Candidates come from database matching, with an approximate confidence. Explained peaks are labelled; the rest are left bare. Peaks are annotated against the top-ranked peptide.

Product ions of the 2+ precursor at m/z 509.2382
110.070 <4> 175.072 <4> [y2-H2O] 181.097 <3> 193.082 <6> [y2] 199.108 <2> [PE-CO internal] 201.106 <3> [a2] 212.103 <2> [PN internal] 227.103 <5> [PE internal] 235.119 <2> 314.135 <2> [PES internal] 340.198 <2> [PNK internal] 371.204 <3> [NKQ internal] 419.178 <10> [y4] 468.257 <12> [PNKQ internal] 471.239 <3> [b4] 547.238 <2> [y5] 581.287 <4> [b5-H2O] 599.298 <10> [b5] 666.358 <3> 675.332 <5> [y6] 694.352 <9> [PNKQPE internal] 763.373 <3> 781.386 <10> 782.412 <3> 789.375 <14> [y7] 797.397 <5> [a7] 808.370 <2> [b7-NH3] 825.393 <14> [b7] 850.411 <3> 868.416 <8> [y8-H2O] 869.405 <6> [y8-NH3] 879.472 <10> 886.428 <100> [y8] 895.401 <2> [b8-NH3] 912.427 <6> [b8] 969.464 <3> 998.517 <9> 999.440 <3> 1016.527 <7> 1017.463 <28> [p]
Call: MPNKQPESS
Certainty: near certain
Precursor error: +2.1 ppm | Explained intensity: 81% | Bond coverage: 7 of 8 | Protein match: Proton-coupled zinc antiporter SLC30A1 (SLC30A1, Q9Y6M5)

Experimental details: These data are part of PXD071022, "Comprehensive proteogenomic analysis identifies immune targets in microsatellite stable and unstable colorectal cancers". organism=Homo sapiens. Sample details: material: primary tumor tissue (colon); clinical group: colorectal adenocarcinoma; extract: HLA class I peptides (W6/32 immunoprecipitation). Note that the peptides were measured with no protease digestion. The data come from Orbitrap Ascend.